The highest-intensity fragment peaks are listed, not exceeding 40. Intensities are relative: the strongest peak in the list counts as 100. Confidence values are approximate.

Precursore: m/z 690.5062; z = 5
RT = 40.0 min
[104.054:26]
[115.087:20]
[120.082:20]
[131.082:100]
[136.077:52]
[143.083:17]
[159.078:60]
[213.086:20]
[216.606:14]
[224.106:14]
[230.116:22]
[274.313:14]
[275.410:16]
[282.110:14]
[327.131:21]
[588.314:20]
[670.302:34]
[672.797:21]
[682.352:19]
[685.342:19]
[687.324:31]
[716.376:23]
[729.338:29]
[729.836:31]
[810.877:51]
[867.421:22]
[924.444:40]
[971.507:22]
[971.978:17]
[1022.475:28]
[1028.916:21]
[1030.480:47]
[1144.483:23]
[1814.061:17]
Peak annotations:
588.314,y5+
716.376,y6+
672.797,y12++
729.338,y13++
810.877,y14++
867.421,y15++
924.444,y16++
1030.480,y18++
159.078,b2+
230.116,b3+
1144.483,b11+
131.082,a2+
115.087,int AA-CO
143.083,int AA
213.086,int PD
327.131,int NPD
104.054,imm. M
136.077,imm. Y
729.836,y13++ M+1
Interpretation: SAAANAEHNYDMNPDNLYIAAAYVDQGPTWK and a calcium ion in place of two protons (+37.947 Da), position not fixed by the fragments
Chance of being right: 0.40
Also possible: other, probability 0.60

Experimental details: Species: Desulfofundulus sp. TPOSR. Protease for the digest: trypsin. Spectra from Orbitrap Exploris 480, fragmentation method HCD.